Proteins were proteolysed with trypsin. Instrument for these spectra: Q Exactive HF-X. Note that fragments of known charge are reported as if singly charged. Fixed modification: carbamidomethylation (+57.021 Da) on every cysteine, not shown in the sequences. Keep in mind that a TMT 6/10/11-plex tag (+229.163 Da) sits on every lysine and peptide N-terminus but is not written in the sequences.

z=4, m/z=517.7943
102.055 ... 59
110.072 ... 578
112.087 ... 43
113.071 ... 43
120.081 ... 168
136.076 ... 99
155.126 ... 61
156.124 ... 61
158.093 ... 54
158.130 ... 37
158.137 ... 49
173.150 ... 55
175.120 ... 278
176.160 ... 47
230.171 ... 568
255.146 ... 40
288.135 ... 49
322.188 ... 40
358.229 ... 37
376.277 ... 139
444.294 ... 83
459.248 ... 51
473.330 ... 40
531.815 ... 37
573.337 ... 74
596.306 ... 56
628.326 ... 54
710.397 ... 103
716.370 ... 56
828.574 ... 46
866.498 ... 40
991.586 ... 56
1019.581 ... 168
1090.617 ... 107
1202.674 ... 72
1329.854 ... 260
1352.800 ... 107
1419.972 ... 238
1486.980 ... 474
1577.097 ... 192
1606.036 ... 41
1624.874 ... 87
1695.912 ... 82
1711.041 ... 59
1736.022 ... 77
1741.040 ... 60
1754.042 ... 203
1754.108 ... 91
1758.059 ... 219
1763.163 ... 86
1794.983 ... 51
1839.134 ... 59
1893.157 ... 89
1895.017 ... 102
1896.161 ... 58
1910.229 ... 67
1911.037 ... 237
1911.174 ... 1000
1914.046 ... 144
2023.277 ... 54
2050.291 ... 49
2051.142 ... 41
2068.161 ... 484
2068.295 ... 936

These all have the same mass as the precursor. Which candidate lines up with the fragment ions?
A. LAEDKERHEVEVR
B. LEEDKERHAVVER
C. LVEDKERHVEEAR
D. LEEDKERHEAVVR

D - LEEDKERHEAVVR. Per candidate, the matched b and y ions number 2 for A, 7 for B, 1 for C and 11 for D.

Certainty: almost certain, 99%
Peak assignments: imm. H 110.072; tag ion 230.171; prec 2068.161; y1 175.120; y9 1352.800; y6 710.397; b9 1624.874; y4 444.294; b10 1695.912; y5 573.337; b6 1202.674; imm. E 102.055; b4 716.370; y1-NH3 158.093; b11 1794.983; imm. R-NH3 112.087; y7 866.498